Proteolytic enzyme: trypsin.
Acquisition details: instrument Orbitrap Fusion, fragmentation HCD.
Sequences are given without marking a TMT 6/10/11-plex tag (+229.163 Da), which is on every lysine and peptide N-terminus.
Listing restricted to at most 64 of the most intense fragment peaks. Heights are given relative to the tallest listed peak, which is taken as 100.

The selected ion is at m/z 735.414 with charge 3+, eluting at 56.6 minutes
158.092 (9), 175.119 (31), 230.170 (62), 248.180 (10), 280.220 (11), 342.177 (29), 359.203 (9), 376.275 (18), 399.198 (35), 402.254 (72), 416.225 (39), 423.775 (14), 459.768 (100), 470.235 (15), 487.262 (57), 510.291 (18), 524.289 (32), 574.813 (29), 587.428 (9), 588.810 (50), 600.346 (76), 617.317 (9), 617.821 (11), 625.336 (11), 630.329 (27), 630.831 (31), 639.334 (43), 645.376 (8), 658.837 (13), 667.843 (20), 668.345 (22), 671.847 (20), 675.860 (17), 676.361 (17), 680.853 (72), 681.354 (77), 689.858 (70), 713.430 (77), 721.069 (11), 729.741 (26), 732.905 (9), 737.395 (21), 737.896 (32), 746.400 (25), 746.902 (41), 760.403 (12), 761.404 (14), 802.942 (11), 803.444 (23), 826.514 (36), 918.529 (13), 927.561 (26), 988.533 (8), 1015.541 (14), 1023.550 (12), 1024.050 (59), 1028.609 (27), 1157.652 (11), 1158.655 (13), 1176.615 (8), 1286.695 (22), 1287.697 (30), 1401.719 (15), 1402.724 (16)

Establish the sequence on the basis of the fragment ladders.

For precursor m/z 735.414 and charge 3+: neutral mass 2203.220 Da.

The y ions, taken from the C-terminus, build up from water plus a proton (19.018):
y1 175.119: +156.101 = R
y3 359.203: +184.084 = perhaps P + S (order unknown)
y4 416.225: +57.022 = G
y5 487.262: +71.037 = A
y6 600.346: +113.084 = L/I
y7 713.430: +113.084 = L/I
y8 826.514: +113.084 = L/I
y9 927.561: +101.047 = T
y10 1028.609: +101.048 = T
y11 1157.652: +129.043 = E
y12 1286.695: +129.043 = E
y13 1401.719: +115.024 = D
From: last y ion; to: whole peptide (MH+); difference: 802.51 = residues left unassigned

b series, read from the N-terminus, beginning at a proton (1.007):
b1 587.428: +586.421 = K(+229.16) with the terminal +229.16
b ion 918.529: +331.101 = residues left unassigned
b ion 1176.615: +258.086 = possibly E + E

From b 587.428, y 1401.719 and the neutral mass: 216.09 = perhaps C + L/I, or D + T, or E + S (order unknown)

What the steps support is K<216.09>DEETTLLLAG<184.084>R; they leave the rest open. L stands for leucine or isoleucine, which have the same mass.

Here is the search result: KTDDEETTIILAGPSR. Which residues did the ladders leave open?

216.09 = TD (calculated 216.075)
184.084 = PS (calculated 184.085)
The peptide's calculated mass is 2203.210 Da.

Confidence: high
Ions assigned:
* 158.092 = y1-NH3
* 175.119 = y1
* 230.170 = intact tag
* 342.177 = y3-NH3
* 359.203 = y3
* 399.198 = y4-NH3
* 402.254 = b3 2+
* 416.225 = y4
* 459.768 = b4 2+
* 470.235 = y5-NH3
* 487.262 = y5
* 524.289 = b5 2+
* 587.428 = b1
* 588.810 = b6 2+
* 600.346 = y6
* 630.329 = b7-H2O 2+
* 630.831 = b7-H2O 2+ M+1
* 639.334 = b7 2+
* 680.853 = b8-H2O 2+
* 681.354 = b8-H2O 2+ M+1
* 689.858 = b8 2+
* 713.430 = y7
* 729.741 = precursor-NH3 3+
* 737.395 = b9-H2O 2+
* 737.896 = b9-H2O 2+ M+1
* 746.400 = b9 2+
* 746.902 = b9 2+ M+1
* 802.942 = b10 2+
* 826.514 = y8
* 918.529 = b4
* 927.561 = y9
* 1028.609 = y10
* 1157.652 = y11
* 1158.655 = y11 M+1
* 1176.615 = b6
* 1286.695 = y12
* 1287.697 = y12 M+1
* 1401.719 = y13
* 1402.724 = y13 M+1